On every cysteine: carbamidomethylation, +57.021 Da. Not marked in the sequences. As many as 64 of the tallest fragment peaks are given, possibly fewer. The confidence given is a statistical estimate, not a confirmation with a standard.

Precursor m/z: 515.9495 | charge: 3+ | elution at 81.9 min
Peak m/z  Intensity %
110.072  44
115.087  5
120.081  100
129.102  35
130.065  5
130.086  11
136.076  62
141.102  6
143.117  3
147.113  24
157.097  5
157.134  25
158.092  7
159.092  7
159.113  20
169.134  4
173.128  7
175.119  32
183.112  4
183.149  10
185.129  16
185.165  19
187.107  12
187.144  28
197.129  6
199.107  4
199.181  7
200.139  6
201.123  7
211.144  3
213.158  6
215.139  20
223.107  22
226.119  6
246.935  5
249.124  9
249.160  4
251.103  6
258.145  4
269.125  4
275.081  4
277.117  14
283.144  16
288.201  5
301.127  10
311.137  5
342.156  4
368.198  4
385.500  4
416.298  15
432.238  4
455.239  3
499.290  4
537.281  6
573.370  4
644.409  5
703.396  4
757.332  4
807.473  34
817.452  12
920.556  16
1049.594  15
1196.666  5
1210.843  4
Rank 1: VSYFEIYLDKIR (confidence 0.99)
Modifications: none
Chemical formula: C74H112N16O20
Calculated monoisotopic mass: 1544.8239 Da
Error: +1.8 ppm
Intensity explained: 50%
Peak identities:
mz,ion
120.081,imm F
136.076,imm Y
158.092,y1-NH3+
159.113,a2+
175.119,y1+
187.107,b2+
200.139,y3-NH3++
223.107,internal SY-CO
249.124,internal FE-CO
251.103,internal SY
277.117,internal FE
283.144,internal YF-CO
288.201,y2+
311.137,internal YF
416.298,y3+
644.409,y5+
807.473,y6+
920.556,y7+
1049.594,y8+
1196.666,y9+

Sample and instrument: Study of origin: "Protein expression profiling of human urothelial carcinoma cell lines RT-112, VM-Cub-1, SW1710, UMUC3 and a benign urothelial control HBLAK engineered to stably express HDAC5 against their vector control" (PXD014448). The sample was obtained from Homo sapiens. Sample conditions: strain: RT-112; material: cultured cells; genotype: empty vector control; health: urothelial carcinoma; medium: DMEM GlutaMAX with 10% fetal calf serum. Proteins were cut into peptides with trypsin. Peptides were fragmented with HCD and the spectra were recorded on Q Exactive.